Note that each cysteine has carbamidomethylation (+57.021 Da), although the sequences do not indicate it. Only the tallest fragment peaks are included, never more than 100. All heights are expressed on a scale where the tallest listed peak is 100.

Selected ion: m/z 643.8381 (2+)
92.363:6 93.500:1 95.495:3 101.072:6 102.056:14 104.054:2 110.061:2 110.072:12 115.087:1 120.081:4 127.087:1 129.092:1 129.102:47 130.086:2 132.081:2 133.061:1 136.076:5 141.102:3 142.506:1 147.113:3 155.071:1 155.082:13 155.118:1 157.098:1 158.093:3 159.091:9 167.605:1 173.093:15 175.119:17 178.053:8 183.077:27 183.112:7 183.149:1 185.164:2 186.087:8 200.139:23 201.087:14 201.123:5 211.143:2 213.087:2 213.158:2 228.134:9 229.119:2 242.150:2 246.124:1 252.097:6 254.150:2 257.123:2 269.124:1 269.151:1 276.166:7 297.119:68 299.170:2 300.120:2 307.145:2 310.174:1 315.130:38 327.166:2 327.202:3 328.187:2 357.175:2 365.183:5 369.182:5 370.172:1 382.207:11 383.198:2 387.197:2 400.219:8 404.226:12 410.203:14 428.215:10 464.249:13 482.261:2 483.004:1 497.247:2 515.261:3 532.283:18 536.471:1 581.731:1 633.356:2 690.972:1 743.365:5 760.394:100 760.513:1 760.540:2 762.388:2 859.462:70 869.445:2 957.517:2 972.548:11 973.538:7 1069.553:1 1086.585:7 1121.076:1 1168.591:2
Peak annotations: y1 at 175.119 | y2 at 276.166 | y3 at 404.226 | y4 at 532.283 | y6 at 760.394 | y7 at 859.462 | y8 at 972.548 | y9 at 1086.585 | b2 at 201.087 | b3 at 315.130 | b4 at 428.215 | y1-NH3 at 158.093 | y3-NH3 at 387.197 | y4-NH3 at 515.261 | y6-NH3 at 743.365 | y9-NH3 at 1069.553 | b2-H2O at 183.077 | b3-H2O at 297.119 | b4-H2O at 410.203 | a1 at 102.056 | a2 at 173.093 | a4 at 400.219 | internal LV-CO at 185.164 | internal AN at 186.087 | internal NL-CO at 200.139 | internal DL-CO at 201.123 | internal LV at 213.158 | internal NL at 228.134 | internal DL at 229.119 | internal LQ at 242.150 | internal QQ at 257.123 | internal ANL at 299.170 | internal NLV at 327.202 | internal LVD at 328.187 | internal DLQ at 357.175 | Imm-Q at 101.072
Proposed sequence: EANLVDLQQTR (confident)
Mods: none; Formula: C53H91N17O20; Monoisotopic mass: 1285.6626 Da; Matched intensity: 70%; Source protein: GDP-L-fucose synthase (FCL, B5XDS7); Protein's organism: Salmo salar; Measured neutral mass: 1285.662 Da

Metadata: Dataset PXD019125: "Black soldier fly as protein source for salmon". Source species: Salmo salar. Sample conditions: material: skin mucus; time: 7 weeks of feeding. The protease here was trypsin. Tandem mass spectra were obtained on Q Exactive by means of HCD fragmentation.